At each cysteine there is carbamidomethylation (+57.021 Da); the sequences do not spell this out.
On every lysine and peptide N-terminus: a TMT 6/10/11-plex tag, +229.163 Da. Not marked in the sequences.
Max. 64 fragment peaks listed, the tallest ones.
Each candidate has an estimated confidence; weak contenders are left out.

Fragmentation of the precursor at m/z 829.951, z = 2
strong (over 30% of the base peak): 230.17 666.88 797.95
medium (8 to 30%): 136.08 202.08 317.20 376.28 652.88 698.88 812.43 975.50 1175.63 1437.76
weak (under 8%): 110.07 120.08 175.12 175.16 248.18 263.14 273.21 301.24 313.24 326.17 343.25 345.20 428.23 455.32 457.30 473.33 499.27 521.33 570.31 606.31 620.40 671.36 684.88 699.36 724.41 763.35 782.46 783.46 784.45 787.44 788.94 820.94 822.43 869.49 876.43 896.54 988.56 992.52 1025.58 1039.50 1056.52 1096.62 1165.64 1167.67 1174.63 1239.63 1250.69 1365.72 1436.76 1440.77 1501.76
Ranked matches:
#1 DM[+15.9949]AAELYKPF	probable
Monoisotopic mass: 1657.8791 Da | Intensity explained: 57% | Backbone bonds with an ion: 8 of 9 | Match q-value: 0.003
Ion assignments:
263.14,y2
620.40,y3
783.46,y4
896.54,y5
1025.58,y6
1096.62,y7
1167.67,y8
345.20,b1
763.35,b5
876.43,b6
1039.50,b7
698.88,b8^2
1250.69,y9-CH4SO
428.23,b2-CH4SO
499.27,b3-CH4SO
570.31,b4-CH4SO
812.43,b6-CH4SO
975.50,b7-CH4SO
317.20,a1
797.95,precursor-CH4SO^2
820.94,precursor-H2O^2
120.08,imm F
136.08,imm Y
230.17,tag ion

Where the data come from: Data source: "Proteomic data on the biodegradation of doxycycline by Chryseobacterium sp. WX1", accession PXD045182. Derived from Chryseobacterium sp. P567. Sample conditions: strain: WX1; material: cells; time: 24 h; medium: doxycycline degradation medium. For digestion, trypsin was used. Instrument and fragmentation method: Orbitrap Exploris 480, HCD.